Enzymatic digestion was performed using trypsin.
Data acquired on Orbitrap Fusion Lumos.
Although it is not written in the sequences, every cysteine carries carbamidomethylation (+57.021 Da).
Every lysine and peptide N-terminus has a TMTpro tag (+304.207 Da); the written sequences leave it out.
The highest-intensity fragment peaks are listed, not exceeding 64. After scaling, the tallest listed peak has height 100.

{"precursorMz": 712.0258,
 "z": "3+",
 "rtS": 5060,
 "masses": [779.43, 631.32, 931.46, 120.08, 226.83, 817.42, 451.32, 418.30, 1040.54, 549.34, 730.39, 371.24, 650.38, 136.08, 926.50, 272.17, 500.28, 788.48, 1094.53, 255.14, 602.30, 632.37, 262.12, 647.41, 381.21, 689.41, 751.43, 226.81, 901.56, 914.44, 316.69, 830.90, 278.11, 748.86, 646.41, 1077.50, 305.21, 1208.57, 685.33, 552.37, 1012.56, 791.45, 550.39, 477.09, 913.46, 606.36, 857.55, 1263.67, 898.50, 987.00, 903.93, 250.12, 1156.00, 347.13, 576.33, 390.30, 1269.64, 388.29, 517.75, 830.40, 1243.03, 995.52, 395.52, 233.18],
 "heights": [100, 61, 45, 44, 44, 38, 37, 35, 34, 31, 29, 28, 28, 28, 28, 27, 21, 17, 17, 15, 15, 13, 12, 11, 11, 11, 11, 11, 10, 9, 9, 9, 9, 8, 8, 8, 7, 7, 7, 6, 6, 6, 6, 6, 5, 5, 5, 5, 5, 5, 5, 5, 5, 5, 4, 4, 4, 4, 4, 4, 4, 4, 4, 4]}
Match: LMTEFNYNSVMQ[+0.9840]VPR (99%)
Mods: deamidation on Q12
Formula: C88[13C]7H149N21[15N]2O28S2
Theoretical neutral mass: 2133.0559 Da
Error: -0.2 ppm
Bond coverage: 13 of 14
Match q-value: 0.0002
Annotated peaks: 779.43 b4, 631.32 y5, 931.46 y8, 120.08 imm(F), 817.42 y7, 418.30 b1, 1040.54 b6, 549.34 b2, 730.39 y6, 371.24 y3, 650.38 b3, 136.08 imm(Y), 926.50 b5, 272.17 y2, 500.28 y4, 1094.53 y9, 255.14 y2-NH3, 632.37 b3-H2O, 262.12 int. FN, 751.43 a4, 914.44 y8-NH3, 278.11 int. NY, 1077.50 y9-NH3, 305.21 cleaved tag, 1208.57 y10, 913.46 y8-H2O, 898.50 a5, 250.12 int. NY-CO, 390.30 a1